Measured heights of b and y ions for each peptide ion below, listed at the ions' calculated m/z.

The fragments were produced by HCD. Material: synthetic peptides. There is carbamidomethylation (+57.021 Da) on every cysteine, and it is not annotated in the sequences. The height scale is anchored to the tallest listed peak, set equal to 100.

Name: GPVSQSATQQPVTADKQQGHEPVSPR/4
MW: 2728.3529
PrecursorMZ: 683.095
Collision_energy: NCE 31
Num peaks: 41
155.081 40 b(2)
175.119 3 y(1)
254.150 19 b(3)
272.172 5 y(2)
278.166 2 y(5) 2+
341.182 9 b(4)
359.204 6 y(3)
411.217 3 y(7) 2+
458.272 1 y(4)
469.241 7 b(5)
517.262 4 y(14) 3+
555.325 37 y(5)
567.786 1 y(10) 2+
582.636 18 y(16) 3+
627.310 17 b(7)
631.834 9 y(11) 2+
689.347 7 y(12) 2+
701.691 3 y(19) 3+
724.866 12 y(13) 2+
725.370 14 y(20) 3+
725.686 5 b(21) 3+
728.357 5 b(8)
754.380 6 y(21) 3+
775.390 47 y(14) 2+
791.059 6 b(23) 3+
797.067 3 y(22) 3+
820.070 2 b(24) 3+
821.426 6 y(7)
824.924 11 y(15) 2+
826.077 8 y(23) 3+
856.416 7 b(9)
873.450 100 y(16) 2+
878.448 6 y(8)
937.479 7 y(17) 2+
984.474 10 b(10)
1001.509 3 y(18) 2+
1006.506 3 y(9)
1052.032 5 y(19) 2+
1131.067 3 y(21) 2+
1134.565 3 y(10)
1262.660 2 y(11)

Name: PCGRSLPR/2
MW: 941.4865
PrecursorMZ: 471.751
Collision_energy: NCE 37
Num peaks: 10
175.119 100 y(1)
258.091 27 b(2)
272.172 36 y(2)
343.209 23 y(6) 2+
385.256 18 y(3)
423.224 19 y(7) 2+
471.213 20 b(4)
558.245 26 b(5)
671.329 41 b(6)
768.382 12 b(7)

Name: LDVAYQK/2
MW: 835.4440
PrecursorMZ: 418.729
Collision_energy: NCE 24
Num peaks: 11
147.113 11 y(1)
229.118 68 b(2)
275.171 6 y(2)
304.674 9 y(5) 2+
328.187 13 b(3)
399.224 9 b(4)
438.235 22 y(3)
509.272 61 y(4)
562.287 5 b(5)
608.340 100 y(5)
723.367 73 y(6)